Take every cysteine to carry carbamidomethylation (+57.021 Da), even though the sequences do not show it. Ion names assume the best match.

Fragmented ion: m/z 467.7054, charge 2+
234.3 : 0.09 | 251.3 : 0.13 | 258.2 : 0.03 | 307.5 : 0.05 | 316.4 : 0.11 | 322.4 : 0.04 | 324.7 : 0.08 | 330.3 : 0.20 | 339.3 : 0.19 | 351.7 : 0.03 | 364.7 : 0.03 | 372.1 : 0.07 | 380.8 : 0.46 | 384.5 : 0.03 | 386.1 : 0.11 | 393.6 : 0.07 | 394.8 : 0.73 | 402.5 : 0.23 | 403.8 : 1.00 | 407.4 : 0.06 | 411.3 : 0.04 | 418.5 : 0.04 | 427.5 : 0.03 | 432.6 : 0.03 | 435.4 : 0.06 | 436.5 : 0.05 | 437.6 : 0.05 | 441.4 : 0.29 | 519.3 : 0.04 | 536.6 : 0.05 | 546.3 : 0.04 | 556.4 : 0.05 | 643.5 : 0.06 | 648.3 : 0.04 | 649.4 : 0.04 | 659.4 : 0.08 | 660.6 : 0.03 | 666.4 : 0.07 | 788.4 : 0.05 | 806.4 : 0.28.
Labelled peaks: 411.3 is y6(2+), 251.3 is b2 +LH, 659.4 is b5 +E(ca)LQ, 330.3 is b5(2+), 788.4 is b6 +E, 394.8 is b6(2+), 258.2 is y2-H2O, 666.4 is y5-H2O, 402.5 is y6-H2O(2+), 234.3 is b2-NH3
Best hit: LHELQEK + a calcium ion in place of two protons (+37.947 Da) (site open) (0.90)
Protein match: Apolipoprotein A-I (APOA1, P02647)
Protein's organism: Homo sapiens
Measured neutral mass: 933.396 Da

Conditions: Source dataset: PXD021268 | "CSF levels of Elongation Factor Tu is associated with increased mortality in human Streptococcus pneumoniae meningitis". The sample analysed here came from Homo sapiens. The sample: material: cerebrospinal fluid; clinical group: pneumococcal meningitis; time: hospital admission, before antibiotics. The proteins were cleaved with trypsin. Recorded with CID fragmentation (instrument: LTQ Orbitrap). Fragment m/z values are accurate only to about 0.5.